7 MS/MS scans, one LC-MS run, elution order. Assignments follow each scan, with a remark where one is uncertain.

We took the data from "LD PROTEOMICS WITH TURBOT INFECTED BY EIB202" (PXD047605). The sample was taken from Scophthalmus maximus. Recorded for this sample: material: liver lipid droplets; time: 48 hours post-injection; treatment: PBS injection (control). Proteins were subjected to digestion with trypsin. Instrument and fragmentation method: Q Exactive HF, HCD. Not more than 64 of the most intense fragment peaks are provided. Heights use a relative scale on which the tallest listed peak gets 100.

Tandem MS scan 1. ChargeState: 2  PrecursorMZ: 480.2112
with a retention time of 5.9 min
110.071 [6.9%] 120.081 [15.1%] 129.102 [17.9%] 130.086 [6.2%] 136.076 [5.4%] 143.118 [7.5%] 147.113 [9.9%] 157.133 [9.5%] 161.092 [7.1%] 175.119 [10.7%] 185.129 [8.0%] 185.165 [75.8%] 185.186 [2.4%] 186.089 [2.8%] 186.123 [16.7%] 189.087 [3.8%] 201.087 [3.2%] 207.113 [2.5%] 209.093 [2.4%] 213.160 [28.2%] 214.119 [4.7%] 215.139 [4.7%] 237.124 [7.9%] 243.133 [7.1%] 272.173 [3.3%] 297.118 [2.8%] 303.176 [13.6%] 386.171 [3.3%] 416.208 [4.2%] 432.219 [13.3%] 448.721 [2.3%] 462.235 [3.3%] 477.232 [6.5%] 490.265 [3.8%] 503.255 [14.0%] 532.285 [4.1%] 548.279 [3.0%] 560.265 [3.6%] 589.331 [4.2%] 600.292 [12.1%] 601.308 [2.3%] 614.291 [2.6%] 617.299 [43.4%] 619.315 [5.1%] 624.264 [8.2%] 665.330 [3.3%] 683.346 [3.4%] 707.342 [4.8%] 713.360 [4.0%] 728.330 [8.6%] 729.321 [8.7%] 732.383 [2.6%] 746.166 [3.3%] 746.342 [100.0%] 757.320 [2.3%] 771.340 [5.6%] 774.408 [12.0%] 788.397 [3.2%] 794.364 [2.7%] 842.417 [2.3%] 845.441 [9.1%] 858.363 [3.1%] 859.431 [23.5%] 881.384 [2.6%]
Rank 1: TSFM(ox)DASGK (prob. 0.85)
Mods: oxidation on M4
Formula: C39H62N10O16S
Backbone bonds with an ion: 5 of 8
Neutral mass: 958.408 Da
Fragment matches:
  120.081 imm(F)
  129.102 y1-H2O
  130.086 y1-NH3
  147.113 y1
  161.092 a2
  186.123 y2-H2O
  189.087 b2
  386.171 y7²⁺
  477.232 y5
  560.265 y6-CH4SO
  624.264 y6
  707.342 y7-CH4SO
  771.340 y7
  794.364 y8-CH4SO
  858.363 y8

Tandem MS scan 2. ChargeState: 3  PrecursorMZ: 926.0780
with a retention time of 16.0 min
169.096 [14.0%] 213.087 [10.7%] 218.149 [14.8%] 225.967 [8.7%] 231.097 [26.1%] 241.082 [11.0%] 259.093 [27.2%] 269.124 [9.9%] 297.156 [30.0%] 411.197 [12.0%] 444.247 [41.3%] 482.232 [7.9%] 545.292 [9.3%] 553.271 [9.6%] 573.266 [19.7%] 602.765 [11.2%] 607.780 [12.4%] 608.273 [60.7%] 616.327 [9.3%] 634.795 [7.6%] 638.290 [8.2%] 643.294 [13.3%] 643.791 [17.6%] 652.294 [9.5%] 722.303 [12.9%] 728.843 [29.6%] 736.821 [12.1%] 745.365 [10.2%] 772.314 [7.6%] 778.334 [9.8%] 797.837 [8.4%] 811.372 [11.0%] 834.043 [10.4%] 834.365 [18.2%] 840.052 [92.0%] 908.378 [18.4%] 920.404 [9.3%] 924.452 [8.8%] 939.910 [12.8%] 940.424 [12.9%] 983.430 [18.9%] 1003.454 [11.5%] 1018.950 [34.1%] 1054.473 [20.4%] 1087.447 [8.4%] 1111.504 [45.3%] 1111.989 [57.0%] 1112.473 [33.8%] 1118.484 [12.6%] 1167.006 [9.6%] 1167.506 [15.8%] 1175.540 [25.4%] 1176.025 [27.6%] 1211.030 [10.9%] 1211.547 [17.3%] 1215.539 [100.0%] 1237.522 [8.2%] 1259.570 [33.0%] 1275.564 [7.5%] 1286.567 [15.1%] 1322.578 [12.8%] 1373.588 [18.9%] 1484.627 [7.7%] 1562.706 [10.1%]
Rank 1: no peptide assigned
Neutral mass: 2775.212 Da

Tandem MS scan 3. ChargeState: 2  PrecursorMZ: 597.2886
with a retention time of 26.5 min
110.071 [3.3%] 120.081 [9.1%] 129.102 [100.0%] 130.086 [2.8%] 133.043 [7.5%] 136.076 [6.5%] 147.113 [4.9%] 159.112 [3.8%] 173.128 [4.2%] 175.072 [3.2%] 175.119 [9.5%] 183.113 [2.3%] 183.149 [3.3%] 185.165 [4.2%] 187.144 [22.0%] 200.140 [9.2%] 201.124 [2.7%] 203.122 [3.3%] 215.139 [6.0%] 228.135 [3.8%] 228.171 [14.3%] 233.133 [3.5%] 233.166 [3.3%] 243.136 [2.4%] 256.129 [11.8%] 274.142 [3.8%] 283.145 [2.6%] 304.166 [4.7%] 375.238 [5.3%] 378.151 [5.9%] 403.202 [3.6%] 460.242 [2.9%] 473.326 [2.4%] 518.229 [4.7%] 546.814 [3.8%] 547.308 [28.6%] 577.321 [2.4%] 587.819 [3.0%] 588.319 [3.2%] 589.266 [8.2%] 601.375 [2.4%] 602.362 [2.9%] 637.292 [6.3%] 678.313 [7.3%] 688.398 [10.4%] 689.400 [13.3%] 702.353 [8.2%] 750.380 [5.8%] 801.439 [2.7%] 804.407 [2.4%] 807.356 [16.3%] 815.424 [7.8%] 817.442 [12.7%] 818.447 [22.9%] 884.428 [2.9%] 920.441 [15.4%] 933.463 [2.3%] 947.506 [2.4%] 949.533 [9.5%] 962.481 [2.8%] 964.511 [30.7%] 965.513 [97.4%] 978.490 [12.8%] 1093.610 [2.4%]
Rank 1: SSVIEVDDAMK (prob. 0.85)
Mods: none
Formula: C49H84N12O20S
Backbone bonds with an ion: 5 of 10
Neutral mass: 1192.563 Da
Fragment matches:
  129.102 y1-H2O
  130.086 y1-NH3
  147.113 y1
  175.072 b2
  256.129 b3-H2O
  274.142 b3
  678.313 y6
  807.356 y7
  920.441 y8

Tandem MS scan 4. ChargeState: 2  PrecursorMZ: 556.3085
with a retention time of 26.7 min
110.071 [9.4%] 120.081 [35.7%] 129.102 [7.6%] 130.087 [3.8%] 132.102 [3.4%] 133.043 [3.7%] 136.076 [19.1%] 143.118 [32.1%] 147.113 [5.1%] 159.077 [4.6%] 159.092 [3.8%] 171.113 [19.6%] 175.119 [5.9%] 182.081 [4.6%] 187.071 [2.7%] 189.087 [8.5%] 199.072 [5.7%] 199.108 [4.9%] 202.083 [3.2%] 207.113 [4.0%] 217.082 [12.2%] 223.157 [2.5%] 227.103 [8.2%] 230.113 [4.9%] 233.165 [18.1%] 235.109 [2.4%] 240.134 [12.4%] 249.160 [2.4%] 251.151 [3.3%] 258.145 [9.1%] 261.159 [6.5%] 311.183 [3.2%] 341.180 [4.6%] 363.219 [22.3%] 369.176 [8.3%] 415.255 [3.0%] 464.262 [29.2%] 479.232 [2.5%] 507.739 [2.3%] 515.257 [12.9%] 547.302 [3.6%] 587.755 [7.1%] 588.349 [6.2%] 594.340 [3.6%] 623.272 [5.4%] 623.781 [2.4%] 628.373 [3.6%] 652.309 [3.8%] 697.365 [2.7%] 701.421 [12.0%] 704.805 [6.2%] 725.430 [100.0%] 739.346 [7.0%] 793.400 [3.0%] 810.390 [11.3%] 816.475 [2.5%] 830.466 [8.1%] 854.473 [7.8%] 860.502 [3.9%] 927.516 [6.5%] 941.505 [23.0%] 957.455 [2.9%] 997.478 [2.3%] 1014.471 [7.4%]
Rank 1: GLSEPGRPSVL (prob. 0.99)
Mods: none
Formula: C48H82N14O16
Backbone bonds with an ion: 6 of 10
Neutral mass: 1110.602 Da
Fragment matches:
  132.102 y1
  143.118 a2
  171.113 b2
  189.087 int(SE-CO)
  199.072 int(SE-H2O)
  199.108 int(EP-CO)
  217.082 int(SE)
  227.103 int(EP)
  240.134 b3-H2O
  258.145 b3
  311.183 int(PGR)
  363.219 y7²⁺
  369.176 b4-H2O
  415.255 y4
  547.302 precursor-H2O²⁺
  594.340 int(PGRPSV)
  628.373 y6
  697.365 b7
  725.430 y7
  854.473 y8
  941.505 y9

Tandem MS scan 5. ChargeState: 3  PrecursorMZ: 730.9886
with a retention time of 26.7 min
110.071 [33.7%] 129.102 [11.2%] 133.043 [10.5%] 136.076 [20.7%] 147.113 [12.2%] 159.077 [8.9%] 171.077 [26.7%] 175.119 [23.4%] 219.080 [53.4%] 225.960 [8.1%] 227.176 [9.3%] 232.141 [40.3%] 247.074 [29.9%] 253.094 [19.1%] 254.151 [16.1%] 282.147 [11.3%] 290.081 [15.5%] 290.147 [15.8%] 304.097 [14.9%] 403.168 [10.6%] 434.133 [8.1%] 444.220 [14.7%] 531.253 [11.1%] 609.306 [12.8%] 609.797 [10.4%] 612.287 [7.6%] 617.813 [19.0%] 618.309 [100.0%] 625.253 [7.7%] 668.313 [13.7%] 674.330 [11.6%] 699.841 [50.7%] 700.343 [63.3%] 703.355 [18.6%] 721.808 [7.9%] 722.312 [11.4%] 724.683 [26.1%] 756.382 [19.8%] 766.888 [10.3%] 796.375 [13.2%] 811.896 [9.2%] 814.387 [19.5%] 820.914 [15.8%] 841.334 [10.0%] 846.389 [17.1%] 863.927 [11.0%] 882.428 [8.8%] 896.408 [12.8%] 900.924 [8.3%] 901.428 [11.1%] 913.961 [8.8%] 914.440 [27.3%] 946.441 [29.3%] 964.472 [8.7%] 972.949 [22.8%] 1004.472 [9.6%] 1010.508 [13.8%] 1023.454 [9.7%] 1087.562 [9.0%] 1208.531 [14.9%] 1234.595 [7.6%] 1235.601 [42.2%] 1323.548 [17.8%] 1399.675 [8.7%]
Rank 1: DMGSC(cam)EIYPQTIQHSPN(deam)GR (prob. 0.99)
Mods: carbamidomethylation on C5 and deamidation on N17
Formula: C90H139N27O33S2
Backbone bonds with an ion: 14 of 18
Neutral mass: 2189.944 Da
Fragment matches:
  110.071 imm(H)
  133.043 imm(C(cam))
  136.076 imm(Y)
  175.119 y1
  219.080 a2
  232.141 y2
  247.074 b2
  290.081 int(C(cam)E)
  304.097 b3
  403.168 int(C(cam)EI)
  434.133 int(GSC(cam)E)
  444.220 y4
  531.253 y5
  609.306 y11-H2O²⁺
  609.797 y11-NH3²⁺
  618.309 y11²⁺
  668.313 y6
  699.841 y12²⁺
  700.343 y12²⁺ 13C
  756.382 y13²⁺
  796.375 y7
  811.896 y14-H2O²⁺
  820.914 y14²⁺
  900.924 y15²⁺
  901.428 y15²⁺ 13C
  972.949 y17²⁺
  1010.508 y9
  1235.601 y11

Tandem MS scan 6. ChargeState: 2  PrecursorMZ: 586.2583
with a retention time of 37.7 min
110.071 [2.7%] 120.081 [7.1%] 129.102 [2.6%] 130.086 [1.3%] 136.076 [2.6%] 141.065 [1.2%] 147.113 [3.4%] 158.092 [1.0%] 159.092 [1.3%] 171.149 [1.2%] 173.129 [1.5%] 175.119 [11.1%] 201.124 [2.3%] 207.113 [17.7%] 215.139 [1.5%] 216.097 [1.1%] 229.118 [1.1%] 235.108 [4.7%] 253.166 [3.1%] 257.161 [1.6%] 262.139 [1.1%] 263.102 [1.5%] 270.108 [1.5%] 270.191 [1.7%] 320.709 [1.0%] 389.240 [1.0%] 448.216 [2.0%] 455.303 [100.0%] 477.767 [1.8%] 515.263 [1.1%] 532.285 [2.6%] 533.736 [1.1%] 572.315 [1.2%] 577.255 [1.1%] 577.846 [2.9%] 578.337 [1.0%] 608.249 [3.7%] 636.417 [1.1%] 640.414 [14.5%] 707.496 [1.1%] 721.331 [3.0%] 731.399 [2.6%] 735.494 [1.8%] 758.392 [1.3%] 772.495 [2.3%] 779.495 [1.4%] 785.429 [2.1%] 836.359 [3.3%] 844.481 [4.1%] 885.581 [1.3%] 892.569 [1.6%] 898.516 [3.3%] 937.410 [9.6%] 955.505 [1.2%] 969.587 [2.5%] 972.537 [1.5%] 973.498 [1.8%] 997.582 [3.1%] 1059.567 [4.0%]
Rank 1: SFTDIC(cam)WDK (prob. 0.99)
Mods: carbamidomethylation on C6
Formula: C52H74N12O17S
Backbone bonds with an ion: 7 of 8
Neutral mass: 1170.502 Da
Fragment matches:
  120.081 imm(F)
  129.102 y1-H2O
  130.086 y1-NH3
  147.113 y1
  159.092 imm(W)
  207.113 a2
  235.108 b2
  262.139 y2
  448.216 y3
  533.736 y8-H2O²⁺
  577.255 precursor-H2O²⁺
  608.249 y4
  721.331 y5
  836.359 y6
  937.410 y7

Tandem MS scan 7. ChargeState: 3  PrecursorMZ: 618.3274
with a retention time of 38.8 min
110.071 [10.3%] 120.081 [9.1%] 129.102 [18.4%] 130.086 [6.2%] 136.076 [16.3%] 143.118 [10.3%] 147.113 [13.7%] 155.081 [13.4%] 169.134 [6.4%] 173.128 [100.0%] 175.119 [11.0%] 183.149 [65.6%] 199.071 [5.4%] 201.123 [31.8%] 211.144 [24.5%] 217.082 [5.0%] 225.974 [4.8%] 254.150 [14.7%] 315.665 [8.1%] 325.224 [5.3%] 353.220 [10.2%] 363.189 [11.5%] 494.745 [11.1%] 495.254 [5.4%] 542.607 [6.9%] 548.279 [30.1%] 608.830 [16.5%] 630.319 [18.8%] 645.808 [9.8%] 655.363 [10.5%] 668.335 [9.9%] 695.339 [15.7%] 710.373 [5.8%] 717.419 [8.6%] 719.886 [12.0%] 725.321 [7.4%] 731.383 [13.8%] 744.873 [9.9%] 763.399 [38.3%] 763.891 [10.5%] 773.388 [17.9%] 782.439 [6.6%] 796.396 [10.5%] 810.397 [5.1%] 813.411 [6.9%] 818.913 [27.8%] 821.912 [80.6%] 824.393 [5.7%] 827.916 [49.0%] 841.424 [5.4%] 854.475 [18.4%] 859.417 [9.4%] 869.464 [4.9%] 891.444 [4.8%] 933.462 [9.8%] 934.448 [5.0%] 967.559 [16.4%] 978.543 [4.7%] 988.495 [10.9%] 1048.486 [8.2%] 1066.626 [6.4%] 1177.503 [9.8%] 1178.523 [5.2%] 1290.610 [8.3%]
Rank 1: PIPGVVLEDHQSAFTSR (prob. 0.99)
Mods: none
Formula: C82H129N23O26
Backbone bonds with an ion: 10 of 16
Neutral mass: 1851.960 Da
Fragment matches:
  110.071 imm(H)
  120.081 imm(F)
  175.119 y1
  183.149 a2
  211.144 b2
  254.150 int(PGV)
  353.220 int(PGVV)
  548.279 y15³⁺
  645.808 y11²⁺
  668.335 y6
  695.339 y12²⁺
  744.873 y13²⁺
  773.388 y14²⁺
  796.396 y7
  821.912 y15²⁺
  933.462 y8
  1048.486 y9
  1290.610 y11